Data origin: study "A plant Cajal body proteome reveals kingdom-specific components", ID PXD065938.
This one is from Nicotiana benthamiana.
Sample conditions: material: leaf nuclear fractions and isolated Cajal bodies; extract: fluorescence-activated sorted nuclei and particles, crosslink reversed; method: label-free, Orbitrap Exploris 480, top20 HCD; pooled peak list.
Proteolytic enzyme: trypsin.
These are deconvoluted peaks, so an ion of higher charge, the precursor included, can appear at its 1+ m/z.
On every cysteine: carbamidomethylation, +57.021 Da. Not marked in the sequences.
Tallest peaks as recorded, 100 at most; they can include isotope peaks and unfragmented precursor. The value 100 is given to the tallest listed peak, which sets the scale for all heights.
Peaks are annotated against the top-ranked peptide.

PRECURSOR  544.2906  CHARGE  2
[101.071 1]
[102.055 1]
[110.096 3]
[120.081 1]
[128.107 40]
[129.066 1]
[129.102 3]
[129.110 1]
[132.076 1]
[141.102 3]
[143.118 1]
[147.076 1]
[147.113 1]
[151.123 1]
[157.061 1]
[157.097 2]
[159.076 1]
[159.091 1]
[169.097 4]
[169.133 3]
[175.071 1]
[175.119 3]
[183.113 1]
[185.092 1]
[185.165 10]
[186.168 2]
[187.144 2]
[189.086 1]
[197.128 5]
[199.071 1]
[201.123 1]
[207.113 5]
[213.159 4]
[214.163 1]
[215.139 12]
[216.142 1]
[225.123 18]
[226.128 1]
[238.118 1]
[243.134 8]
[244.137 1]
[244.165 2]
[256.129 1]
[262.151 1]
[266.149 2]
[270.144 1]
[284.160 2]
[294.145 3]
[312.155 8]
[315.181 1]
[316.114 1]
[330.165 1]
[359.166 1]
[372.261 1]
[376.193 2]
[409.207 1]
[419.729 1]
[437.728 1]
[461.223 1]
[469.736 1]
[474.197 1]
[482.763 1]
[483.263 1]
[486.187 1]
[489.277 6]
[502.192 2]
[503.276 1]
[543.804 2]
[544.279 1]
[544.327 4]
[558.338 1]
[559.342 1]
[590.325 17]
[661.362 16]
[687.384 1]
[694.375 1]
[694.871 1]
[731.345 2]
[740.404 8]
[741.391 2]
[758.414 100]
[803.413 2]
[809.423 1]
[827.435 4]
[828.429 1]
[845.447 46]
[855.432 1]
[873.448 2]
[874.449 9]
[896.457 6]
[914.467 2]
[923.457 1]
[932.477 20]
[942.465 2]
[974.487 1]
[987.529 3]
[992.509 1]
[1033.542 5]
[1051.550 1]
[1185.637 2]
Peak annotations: 175.12 [y1]; 262.15 [y2]; 376.19 [y3]; 489.28 [y4]; 590.33 [y5]; 661.36 [y6]; 758.41 [y7]; 845.45 [y8]; 932.48 [y9]; 243.13 [b2]; 330.17 [b3]; 359.17 [y3-NH3]; 740.40 [y7-H2O]; 741.39 [y7-NH3]; 827.44 [y8-H2O]; 914.47 [y9-H2O]; 225.12 [b2-H2O]; 312.16 [b3-H2O]; 409.21 [b4-H2O]; 694.38 [b7-H2O]; 128.11 [a1]; 215.14 [a2]; 141.10 [internal PA-CO]; 147.08 [internal SS-CO]; 157.06 [internal SS-H2O]; 157.10 [internal SP-CO]; 169.10 [internal PA]; 175.07 [internal SS]; 185.09 [internal SP]; 238.12 [internal SPA-H2O]; 256.13 [internal SPA]; 270.14 [internal PAT]; 129.11 [a1 isotope]; 216.14 [a2 isotope]; 226.13 [b2-H2O isotope]; 244.14 [b2 isotope]
First choice: [+42.0106]-LSSPATLNSR 0.85
Mods: acetylation on the N-terminus
Elemental formula: C45H78N14O17
Monoisotopic mass: 1086.5669 Da
Precursor mass error: -0.3 ppm
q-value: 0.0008
From protein: Trypsin (P00761)
Location: 98-107
Precursor neutral mass: 1086.567 Da